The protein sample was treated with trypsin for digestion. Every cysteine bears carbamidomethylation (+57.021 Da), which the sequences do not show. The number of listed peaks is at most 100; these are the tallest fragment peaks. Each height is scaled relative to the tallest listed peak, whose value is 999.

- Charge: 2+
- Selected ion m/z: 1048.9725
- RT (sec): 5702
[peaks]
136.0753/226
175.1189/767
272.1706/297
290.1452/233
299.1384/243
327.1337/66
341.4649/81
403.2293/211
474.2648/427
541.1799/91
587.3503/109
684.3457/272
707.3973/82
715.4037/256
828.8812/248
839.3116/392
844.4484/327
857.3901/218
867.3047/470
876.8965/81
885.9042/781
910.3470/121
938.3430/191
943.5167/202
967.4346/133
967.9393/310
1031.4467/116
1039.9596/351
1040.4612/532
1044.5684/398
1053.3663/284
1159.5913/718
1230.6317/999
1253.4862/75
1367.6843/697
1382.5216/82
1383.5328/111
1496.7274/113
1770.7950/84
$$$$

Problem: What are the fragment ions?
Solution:
- 175.12: y1 +R
- 290.15: y2 +D
- 403.23: y3 +I
- 474.26: y4 +A
- 587.35: y5 +L
- 715.40: y6 +Q
- 844.45: y7 +E
- 943.52: y8 +V
- 1044.57: y9 +T
- 1159.59: y10 +D
- 1230.63: y11 +A
- 1367.68: y12 +H
- 684.35: y12²⁺
- 1496.73: y13 +E
- 828.88: y14²⁺ +C
- 857.39: y15²⁺ +G
- 1770.80: y16 +G
- 885.90: y16²⁺
- 967.43: y17²⁺ +Y
- 327.13: b2 +YY
- 867.30: b7
- 938.34: b8 +A
- 1053.37: b9 +D
- 1253.49: b11 +TV
- 1382.52: b12 +E
- 876.90: y16-H2O²⁺
- 299.14: a2
- 839.31: a7
- 910.35: a8
- 1039.96: precursor-H2O²⁺
- 1040.46: precursor-NH3²⁺
- 136.08: imm. Y
- 1383.53: b12 iso1

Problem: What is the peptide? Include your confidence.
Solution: YYGGCEHADTVEQLAIDR - very high, 99%